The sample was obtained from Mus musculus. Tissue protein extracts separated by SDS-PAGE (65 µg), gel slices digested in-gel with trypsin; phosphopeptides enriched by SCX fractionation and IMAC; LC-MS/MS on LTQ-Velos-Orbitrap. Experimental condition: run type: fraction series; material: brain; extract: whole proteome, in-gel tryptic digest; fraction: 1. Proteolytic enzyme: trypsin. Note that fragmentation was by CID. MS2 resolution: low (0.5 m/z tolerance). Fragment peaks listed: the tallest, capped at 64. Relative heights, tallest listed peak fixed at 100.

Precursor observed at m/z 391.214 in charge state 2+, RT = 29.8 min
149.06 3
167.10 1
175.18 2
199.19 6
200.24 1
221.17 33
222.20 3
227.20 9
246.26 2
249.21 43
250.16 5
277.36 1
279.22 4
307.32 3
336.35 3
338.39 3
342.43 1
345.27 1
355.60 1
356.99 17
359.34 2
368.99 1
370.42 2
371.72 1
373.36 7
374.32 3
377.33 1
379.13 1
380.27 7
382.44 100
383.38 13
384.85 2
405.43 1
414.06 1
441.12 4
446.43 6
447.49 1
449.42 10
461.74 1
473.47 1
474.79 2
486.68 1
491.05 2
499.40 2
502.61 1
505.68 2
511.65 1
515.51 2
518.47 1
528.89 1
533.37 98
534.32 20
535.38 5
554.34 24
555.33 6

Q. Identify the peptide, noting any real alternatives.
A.
1. TFSSIAR, 90%

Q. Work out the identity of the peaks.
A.
382.44	precursor-H2O++
533.37	y5
249.21	b2
221.17	a2
534.32	y5 iso1
446.43	y4
336.35	b3
246.26	y2
447.49	y4 iso1

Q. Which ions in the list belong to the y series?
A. y2, y4 and y5.

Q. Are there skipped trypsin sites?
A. No, none.

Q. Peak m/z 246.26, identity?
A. At m/z 246.26 the ion is y2, which denotes the last 2 residues (AR), charge 1+.